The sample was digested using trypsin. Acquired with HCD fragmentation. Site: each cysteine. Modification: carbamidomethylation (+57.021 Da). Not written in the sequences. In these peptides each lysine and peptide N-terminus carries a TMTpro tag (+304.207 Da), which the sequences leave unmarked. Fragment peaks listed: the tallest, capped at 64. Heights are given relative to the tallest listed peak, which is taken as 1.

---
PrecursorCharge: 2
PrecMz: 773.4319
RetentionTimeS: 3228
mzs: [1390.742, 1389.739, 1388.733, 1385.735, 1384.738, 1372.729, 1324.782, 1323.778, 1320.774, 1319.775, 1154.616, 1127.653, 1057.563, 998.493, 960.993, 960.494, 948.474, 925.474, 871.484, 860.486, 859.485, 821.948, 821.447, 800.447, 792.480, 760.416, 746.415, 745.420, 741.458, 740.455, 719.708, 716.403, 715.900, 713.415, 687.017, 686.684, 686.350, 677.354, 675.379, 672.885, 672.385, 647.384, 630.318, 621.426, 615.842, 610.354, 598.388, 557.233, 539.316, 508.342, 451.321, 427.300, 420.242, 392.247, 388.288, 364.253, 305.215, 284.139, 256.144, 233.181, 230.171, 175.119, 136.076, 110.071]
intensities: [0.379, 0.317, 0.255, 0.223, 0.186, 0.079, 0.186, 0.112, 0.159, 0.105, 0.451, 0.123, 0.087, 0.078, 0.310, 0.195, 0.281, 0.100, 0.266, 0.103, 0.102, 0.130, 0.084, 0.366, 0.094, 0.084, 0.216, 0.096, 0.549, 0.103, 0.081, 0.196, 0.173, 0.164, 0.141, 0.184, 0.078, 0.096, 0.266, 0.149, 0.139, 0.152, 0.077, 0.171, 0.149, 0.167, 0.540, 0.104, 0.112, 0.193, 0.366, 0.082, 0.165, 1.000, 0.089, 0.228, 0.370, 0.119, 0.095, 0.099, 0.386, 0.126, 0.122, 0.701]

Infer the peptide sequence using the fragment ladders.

Neutral precursor mass: 1544.849 Da, from m/z 773.4319 at charge 2+.

y ladder, starting at 19.018 for water plus a proton, read from the C-terminus:
y1 451.321: +432.303 = K(+304.21)
y2 598.388: +147.067 = F
y3 713.415: +115.027 = D
y4 800.447: +87.032 = S
y5 871.484: +71.037 = A
y6 1057.563: +186.079 = W
y7 1154.616: +97.053 = P
What is left from the last y ion to MH+: 391.24 = S with the terminal +304.21

b ladder, read from the N-terminal end, beginning with a proton (1.007):
b1 392.247: +391.240 = S with the terminal +304.21
b3 675.379: +283.132 = perhaps P + W (order unknown)
b4 746.415: +71.036 = A
b6 948.474: +202.059 = perhaps A + M, or D + S (order unknown)
Subtracting water and the last b ion from MH+: 579.37 = perhaps F + K(+304.21) (order unknown)

The matched peptide is SPWASDFK, calculated mass 1544.848 Da.

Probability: 99%
Fragment annotation: tag ion at 305.215, a1 at 364.253, b1 at 392.247, y1 at 451.321, int. PWASD at 557.233, y2 at 598.388, a3 at 647.384, b3 at 675.379, y3 at 713.415, b4 at 746.415, y4 at 800.447, y5 at 871.484, b6 at 948.474, y6 at 1057.563, y7 at 1154.616